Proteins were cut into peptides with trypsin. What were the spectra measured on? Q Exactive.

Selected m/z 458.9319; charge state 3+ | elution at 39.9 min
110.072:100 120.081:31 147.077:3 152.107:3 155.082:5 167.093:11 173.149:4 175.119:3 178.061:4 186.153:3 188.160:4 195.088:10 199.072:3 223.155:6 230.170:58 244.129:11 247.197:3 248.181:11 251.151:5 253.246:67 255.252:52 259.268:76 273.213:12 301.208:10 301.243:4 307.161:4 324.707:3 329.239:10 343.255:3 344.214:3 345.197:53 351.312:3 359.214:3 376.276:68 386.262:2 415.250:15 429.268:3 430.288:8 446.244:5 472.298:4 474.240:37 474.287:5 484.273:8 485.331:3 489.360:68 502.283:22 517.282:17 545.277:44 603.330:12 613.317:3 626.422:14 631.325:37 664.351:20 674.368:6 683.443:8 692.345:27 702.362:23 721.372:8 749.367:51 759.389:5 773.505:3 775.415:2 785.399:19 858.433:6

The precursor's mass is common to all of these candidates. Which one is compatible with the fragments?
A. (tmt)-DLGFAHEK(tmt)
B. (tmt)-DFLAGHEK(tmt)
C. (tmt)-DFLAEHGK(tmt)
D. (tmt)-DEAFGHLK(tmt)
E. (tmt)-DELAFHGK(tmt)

D fits best.

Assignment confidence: very high, 99%
Assigned peaks:
y1 +K(tmt) 376.276
y2 +L 489.360
y3 +H 626.422
y4 +G 683.443
b1 +(tmt)-D 345.197
b2 +E 474.240
b3 +A 545.277
b4 +F 692.345
b5 +G 749.367
a2 446.244
a3 517.282
a4 664.351
a5 721.372
int. GH-28 167.093
int. GH 195.088
int. HL-28 223.155
int. HL 251.151
imm. H 110.072
imm. F 120.081
cleaved tag 230.170